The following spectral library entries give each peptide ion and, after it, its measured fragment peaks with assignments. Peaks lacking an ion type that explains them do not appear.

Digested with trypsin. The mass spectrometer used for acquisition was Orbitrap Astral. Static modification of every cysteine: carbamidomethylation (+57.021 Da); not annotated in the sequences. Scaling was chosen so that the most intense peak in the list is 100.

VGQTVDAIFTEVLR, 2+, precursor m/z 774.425
- 175.119/17 <y1>
- 186.087/8 <int GQ>
- 201.123/31 <int TV>
- 212.102/9 <int QT-H2O>
- 229.118/21 <int EV>
- 230.114/12 <int QT>
- 285.155/25 <b3>
- 342.202/8 <int EVL>
- 368.192/26 <b4-H2O>
- 386.203/11 <b4>
- 617.363/29 <y5>
- 764.429/52 <y6>
- 877.513/31 <y7>
- 948.548/30 <y8>
- 1063.578/100 <y9>
- 1162.647/40 <y10>
- 1263.693/28 <y11>
Conf.: high

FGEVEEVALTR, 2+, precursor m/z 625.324
- 120.080/100 <imm. F>
- 175.119/13 <y1>
- 177.102/16 <a2>
- 187.071/12 <int GE>
- 201.123/17 <int EV-CO>
- 205.097/56 <b2>
- 211.107/8 <int EV-H2O>
- 229.118/16 <int EV>
- 276.166/17 <y2>
- 286.139/17 <int GEV>
- 334.139/77 <b3>
- 389.250/20 <y3>
- 405.213/8 <a4>
- 433.207/8 <b4>
- 460.287/41 <y4>
- 559.355/33 <y5>
- 688.397/49 <y6>
- 799.432/9 <y7-H2O>
- 817.439/85 <y7>
- 916.509/36 <y8>
- 1045.551/8 <y9>
- 1102.574/28 <y10>
Conf.: high

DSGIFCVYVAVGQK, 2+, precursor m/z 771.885
- 120.081/70 <imm. F>
- 129.102/68 <y1-H2O>
- 130.086/46 <y1-NH3>
- 136.075/80 <imm. Y>
- 147.113/100 <y1>
- 185.055/37 <b2-H2O>
- 242.076/99 <b3-H2O>
- 260.087/99 <b3>
- 332.192/53 <y3>
- 345.177/62 <a4>
- 373.171/45 <b4>
- 431.260/61 <y4>
- 502.297/31 <y5>
- 601.366/27 <y6>
- 764.428/59 <y7>
- 863.497/48 <y8>
- 1023.527/62 <y9>
- 1170.595/82 <y10>
Conf.: high